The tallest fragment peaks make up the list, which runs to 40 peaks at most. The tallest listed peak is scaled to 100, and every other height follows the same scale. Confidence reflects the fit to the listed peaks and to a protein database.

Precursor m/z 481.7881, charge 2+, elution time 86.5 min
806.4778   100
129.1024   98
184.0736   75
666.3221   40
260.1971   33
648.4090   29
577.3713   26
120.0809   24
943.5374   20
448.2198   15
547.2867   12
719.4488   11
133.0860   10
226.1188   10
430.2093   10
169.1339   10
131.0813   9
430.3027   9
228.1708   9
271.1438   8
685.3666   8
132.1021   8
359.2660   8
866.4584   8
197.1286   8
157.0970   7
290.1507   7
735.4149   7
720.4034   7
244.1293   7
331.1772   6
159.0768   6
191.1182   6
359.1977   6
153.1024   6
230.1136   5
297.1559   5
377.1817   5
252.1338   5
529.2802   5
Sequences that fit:
  GVSAAFAVKL	secure, 99%
Chemical formula: C45H75N11O12 | Monoisotopic mass: 961.5597 Da | Error: +2.1 ppm | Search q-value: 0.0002 | From protein: eIF5-mimic protein 2 (BZW1, Q7L1Q6) | Protein's organism: Homo sapiens | Neutral mass: 961.562 Da
Annotation: 120.0809: immonium F; 129.1024: a2; 131.0813: internal SA-CO; 132.1021: y1; 157.0970: b2; 159.0768: internal SA; 226.1188: b3-H2O; 228.1708: internal VK; 230.1136: internal SAA; 244.1293: b3; 260.1971: y2; 290.1507: internal AAF; 297.1559: b4-H2O; 359.2660: y3; 377.1817: internal SAAF; 430.3027: y4; 577.3713: y5; 648.4090: y6; 685.3666: b8-H2O; 719.4488: y7; 806.4778: y8

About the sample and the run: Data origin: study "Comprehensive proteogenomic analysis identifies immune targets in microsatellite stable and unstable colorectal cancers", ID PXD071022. The sample is from Homo sapiens. Sample conditions: material: primary tumor tissue (colon); clinical group: colorectal adenocarcinoma; extract: HLA class I peptides (W6/32 immunoprecipitation). No protease was added before measurement. MS used: Orbitrap Ascend.